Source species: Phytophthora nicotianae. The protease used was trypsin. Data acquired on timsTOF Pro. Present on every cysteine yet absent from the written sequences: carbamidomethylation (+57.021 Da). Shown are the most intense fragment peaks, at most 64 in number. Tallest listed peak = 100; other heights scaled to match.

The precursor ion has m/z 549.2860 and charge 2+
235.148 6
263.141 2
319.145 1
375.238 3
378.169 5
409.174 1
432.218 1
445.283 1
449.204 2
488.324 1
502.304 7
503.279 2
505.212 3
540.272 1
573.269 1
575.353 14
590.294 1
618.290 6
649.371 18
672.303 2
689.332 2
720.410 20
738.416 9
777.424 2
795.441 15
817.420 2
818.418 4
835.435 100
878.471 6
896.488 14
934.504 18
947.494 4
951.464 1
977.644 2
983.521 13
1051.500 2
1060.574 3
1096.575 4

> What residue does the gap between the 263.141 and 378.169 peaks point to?
Peak-to-peak difference 115.028; matches aspartate (D), residue mass 115.027.

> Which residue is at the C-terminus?
The residue is lysine (K).

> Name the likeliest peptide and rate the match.
YVDAFGNIAK
Chance of being right: 0.99

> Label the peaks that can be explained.
y8 835.435
y7 720.410
y9 934.504
y6 649.371
y5 502.304
a2 235.148
b3 378.169
y8-NH3 818.418
b2 263.141
y8-H2O 817.420
b4 449.204
b9 951.464
int. FGN 319.145
y4 445.283
Further peaks fit a co-eluting peptide: LSTGYSILSR/2 at m/z 548.81, with y3 375.238, y4 488.324, y5 575.353, y6 738.416, y7 795.441, y8 896.488, y9 983.521